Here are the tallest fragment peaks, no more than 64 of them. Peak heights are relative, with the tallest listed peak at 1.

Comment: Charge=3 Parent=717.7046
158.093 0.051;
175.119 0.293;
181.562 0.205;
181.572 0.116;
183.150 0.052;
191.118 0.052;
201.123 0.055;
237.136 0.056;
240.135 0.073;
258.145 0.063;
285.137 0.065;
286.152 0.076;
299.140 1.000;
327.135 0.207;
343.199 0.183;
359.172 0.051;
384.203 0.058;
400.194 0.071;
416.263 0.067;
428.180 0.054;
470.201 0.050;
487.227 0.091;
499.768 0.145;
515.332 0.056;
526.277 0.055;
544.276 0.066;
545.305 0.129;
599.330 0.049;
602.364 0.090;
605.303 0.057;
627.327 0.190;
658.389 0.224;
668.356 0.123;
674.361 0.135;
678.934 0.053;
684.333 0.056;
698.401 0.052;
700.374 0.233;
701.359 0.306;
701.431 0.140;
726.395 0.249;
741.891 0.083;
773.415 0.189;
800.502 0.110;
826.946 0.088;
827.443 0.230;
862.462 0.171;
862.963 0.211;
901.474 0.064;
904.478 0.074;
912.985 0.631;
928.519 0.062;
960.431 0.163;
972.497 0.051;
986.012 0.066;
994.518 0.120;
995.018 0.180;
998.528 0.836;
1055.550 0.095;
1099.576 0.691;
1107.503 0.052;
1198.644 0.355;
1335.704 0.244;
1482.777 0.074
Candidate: YYTAK(ac)FHVTPQDIEQLR
Confidence in the match: very strong
PTMs: acetylation on K5; Monoisotopic mass: 2150.0797 Da; Precursor error: +5.7 ppm; Share of listed intensity explained: 67%; Bond coverage: 15 of 16; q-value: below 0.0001; Source protein: 5'-3' exoribonuclease 2 (RAT1, Q02792); Species: Saccharomyces cerevisiae; Observed mass: 2150.092 Da; Stretches of unproven order: Q15-L16
Interpreted peaks: y1-NH3 (158.093), y1 (175.119), VT internal (201.123), HV internal (237.136), FH internal (285.137), a2 (299.140), b2 (327.135), TAK(ac) internal (343.199), FHV internal (384.203), y3 (416.263), b3 (428.180), y8^2+ (499.768), AK(ac)FH internal (526.277), y4 (545.305), y5 (658.389), y11^2+ (668.356), y12^2+ (741.891), y6 (773.415), y13^2+ (826.946), y14^2+ (862.462), y14^2+ M+1 (862.963), y7 (901.474), y15-NH3^2+ (904.478), y15^2+ (912.985), y16-NH3^2+ (986.012), y16^2+ (994.518), y16^2+ M+1 (995.018), y8 (998.528), y9 (1099.576), y10 (1198.644), y11 (1335.704), y12 (1482.777)

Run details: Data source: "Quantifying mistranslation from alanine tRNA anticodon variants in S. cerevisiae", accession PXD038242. The sample was prepared from Saccharomyces cerevisiae. Experimental condition: material: cells; medium: medium lacking leucine and uracil. Enzymatic digestion was performed using trypsin. Fragment spectra were generated by HCD and measured on Orbitrap Eclipse.